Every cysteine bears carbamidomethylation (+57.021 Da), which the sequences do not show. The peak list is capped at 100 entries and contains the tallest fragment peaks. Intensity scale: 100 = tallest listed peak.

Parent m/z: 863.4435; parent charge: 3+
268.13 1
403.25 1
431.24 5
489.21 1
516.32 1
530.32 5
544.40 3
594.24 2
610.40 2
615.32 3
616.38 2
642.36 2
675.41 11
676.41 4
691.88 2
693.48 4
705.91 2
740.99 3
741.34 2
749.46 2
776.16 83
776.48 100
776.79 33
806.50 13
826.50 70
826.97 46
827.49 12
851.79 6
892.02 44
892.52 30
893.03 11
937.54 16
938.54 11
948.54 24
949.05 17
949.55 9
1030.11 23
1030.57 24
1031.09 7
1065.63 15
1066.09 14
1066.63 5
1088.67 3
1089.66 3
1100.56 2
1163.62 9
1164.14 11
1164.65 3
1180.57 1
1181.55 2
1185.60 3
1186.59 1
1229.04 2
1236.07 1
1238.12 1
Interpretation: YVPVAYLMPSSTPEAAAILQSSHR
Assignment confidence: 90%
Other possibilities: none found
Modified residues: none
Elemental formula: C116H182N30O35S
Calculated monoisotopic mass: 2587.3105 Da
Error: -0.7 ppm
Cleavages seen: 6 of 23
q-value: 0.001
Protein's organism: Acidithiobacillus caldus
Annotated peaks:
y16^2: 826.50
y17^2: 892.02
y18^2: 948.54
y19^2: 1030.11
y20^2: 1065.63
y22^2: 1163.62
y22^3: 776.48
b5: 530.32
b6: 693.48
b7: 806.50
b8: 937.54
b6-H2O: 675.41
a4: 431.24
b6-H2O 13C: 676.41
b8 13C: 938.54

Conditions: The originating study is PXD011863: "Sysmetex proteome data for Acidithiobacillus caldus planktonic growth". Sample organism: Acidithiobacillus caldus. Recorded for this sample: material: planktonic cells. For digestion, trypsin was used. Instrument | LTQ Orbitrap Elite. The fragment scans are low resolution (about ±0.5 m/z).